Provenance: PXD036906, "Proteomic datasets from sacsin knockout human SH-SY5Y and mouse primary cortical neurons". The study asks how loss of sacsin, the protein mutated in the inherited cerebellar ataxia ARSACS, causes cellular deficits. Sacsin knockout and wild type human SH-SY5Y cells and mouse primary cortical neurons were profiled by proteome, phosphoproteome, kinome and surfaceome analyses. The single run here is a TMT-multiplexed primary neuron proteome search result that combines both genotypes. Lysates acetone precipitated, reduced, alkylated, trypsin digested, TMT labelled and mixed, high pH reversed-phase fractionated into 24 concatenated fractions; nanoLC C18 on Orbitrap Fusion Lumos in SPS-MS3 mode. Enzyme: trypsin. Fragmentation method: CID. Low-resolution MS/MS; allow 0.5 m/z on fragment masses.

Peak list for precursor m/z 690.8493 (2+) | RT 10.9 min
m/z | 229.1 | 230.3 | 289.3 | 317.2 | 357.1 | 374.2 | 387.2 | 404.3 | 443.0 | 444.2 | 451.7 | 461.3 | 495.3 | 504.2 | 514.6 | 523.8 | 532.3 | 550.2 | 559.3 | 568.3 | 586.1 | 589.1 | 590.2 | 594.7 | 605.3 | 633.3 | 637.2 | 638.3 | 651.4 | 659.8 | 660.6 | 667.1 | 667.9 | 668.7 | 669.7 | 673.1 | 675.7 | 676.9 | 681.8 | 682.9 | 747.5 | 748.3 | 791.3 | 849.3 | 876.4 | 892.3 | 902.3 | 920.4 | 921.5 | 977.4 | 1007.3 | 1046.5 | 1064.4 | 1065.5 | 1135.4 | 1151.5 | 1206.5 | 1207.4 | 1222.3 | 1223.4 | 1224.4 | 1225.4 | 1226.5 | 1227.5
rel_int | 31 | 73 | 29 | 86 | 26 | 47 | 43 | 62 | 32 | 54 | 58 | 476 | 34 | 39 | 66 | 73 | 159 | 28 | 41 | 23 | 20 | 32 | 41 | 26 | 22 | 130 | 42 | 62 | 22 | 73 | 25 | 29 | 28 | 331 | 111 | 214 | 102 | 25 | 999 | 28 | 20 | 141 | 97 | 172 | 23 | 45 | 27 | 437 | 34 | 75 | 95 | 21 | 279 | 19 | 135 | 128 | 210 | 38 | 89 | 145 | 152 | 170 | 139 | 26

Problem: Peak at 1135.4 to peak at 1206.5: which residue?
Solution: The gap is 71.1, which matches alanine (A), residue mass 71.0.

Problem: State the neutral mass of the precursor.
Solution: A neutral mass of 1379.684 Da follows from (m/z − 1.00728) × 2.

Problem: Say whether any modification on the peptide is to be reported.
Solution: Yes, the peptide bears a TMT 6/10/11-plex tag on the N-terminus.

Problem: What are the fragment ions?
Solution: 681.8 = parent-H2O^2, 461.3 = y5, 920.4 = b7, 1064.4 = y11 or b9, 1206.5 = b11, 849.3 = y9, 532.3 = b3, 748.3 = y8, 1135.4 = b10, 633.3 = b4, 791.3 = b6, 1007.3 = b8, 317.2 = y3 or b1, 977.4 = y10, 444.2 = y5-NH3, 374.2 = y4, 590.2 = y6, 504.2 = a3, 1207.4 = b11 isotope, 921.5 = b7 isotope, 229.1 = y2-NH3, 289.3 = a1, 902.3 = b7-H2O, 357.1 = y4-NH3, 605.3 = a4

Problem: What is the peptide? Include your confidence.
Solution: [TMT6plex]-SSQTGTESGAAR
Estimated confidence: secure

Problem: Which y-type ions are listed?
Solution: y4, y5, y6, y8, y9 and y10.

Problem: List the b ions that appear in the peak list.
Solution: b3, b4, b6, b7, b8, b10 and b11.